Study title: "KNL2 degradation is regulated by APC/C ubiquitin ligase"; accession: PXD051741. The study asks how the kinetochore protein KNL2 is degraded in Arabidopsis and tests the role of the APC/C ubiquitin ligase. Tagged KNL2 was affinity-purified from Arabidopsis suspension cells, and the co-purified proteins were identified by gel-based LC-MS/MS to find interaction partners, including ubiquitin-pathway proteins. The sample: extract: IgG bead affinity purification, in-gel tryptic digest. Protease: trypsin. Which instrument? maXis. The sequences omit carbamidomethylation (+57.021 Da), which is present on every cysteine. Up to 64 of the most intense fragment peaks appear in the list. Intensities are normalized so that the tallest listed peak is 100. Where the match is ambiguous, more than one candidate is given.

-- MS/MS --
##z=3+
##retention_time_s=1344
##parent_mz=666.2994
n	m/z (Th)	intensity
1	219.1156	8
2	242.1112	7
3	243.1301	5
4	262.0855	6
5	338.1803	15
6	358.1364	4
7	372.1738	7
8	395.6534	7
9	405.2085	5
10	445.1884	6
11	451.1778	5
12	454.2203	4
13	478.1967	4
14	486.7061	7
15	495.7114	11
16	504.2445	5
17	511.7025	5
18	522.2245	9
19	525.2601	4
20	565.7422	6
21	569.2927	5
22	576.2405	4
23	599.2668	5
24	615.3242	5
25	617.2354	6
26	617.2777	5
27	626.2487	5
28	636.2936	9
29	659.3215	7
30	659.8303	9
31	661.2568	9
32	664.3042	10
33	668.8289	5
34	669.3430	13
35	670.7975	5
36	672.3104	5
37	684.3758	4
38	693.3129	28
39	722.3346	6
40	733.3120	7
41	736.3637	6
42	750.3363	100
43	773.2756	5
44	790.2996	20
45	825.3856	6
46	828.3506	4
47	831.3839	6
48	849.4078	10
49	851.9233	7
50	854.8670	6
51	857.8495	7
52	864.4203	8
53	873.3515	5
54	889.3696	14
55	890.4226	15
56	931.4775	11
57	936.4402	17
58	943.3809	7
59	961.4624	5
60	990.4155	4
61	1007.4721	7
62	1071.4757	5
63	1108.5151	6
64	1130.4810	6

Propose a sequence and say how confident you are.
M[Oxidation]VGENNEVTASVGGGSSGNSK
P(correct): 99%

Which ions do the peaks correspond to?
219.1156,a2
358.1364,int. ENN
405.2085,y4
504.2445,y12²⁺
636.2936,y7
661.2568,b6
668.8289,y15²⁺
693.3129,y8
733.3120,y9-NH3
750.3363,y9
773.2756,b7-NH3
790.2996,b7
831.3839,y10-H2O
849.4078,y10
889.3696,b8
936.4402,y11
990.4155,b9
1007.4721,y12
1108.5151,y13
1130.4810,b11-H2O

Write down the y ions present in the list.
y4, y7, y8, y9, y10, y11, y12, y13 and y15.